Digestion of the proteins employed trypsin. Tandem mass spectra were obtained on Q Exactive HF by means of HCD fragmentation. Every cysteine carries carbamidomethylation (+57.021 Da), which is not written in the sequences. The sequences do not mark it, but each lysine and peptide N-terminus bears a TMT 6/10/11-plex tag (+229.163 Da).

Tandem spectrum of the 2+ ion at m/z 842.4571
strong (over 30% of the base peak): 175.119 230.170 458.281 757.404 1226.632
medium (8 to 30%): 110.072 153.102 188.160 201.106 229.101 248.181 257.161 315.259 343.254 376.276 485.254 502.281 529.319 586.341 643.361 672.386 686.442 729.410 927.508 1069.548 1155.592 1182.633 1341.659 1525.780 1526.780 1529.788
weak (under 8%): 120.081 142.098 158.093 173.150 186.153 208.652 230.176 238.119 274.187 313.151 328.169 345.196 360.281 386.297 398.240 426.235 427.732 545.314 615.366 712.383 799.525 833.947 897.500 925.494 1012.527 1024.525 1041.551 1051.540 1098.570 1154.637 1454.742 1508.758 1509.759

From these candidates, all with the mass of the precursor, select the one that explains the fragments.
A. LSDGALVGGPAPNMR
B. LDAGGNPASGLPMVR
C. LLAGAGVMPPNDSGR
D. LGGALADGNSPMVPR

B
Series b and y, matched ions: 4 for A, 21 for B, 3 for C and 5 for D.

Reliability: very strong, 99%
Fragment matches: 230.170 is cleaved tag | 757.404 is b6 | 458.281 is b2 | 1226.632 is y13 | 175.119 is y1 | 485.254 is y4-NH3 | 927.508 is y9 | 229.101 is PM internal | 343.254 is b1 | 315.259 is a1 | 1341.659 is y14 | 1069.548 is b10 | 502.281 is y4 | 729.410 is a6 | 643.361 is b5 | 1155.592 is y12 | 1182.633 is b11 | 201.106 is PM-CO internal | 529.319 is b3 | 257.161 is y2-NH3 | 586.341 is b4 | 672.386 is y6 | 328.169 is PMV internal | 1154.637 is a11 | 925.494 is b8 | 1041.551 is y10 | 1024.525 is y10-NH3 | 1051.540 is b10-H2O | 615.366 is y5 | 1098.570 is y11 | 158.093 is y1-NH3 | 833.947 is precursor-NH3²⁺ | 274.187 is y2 | 313.151 is PASG internal | 1012.527 is b9 | 426.235 is PASGL internal | 897.500 is a8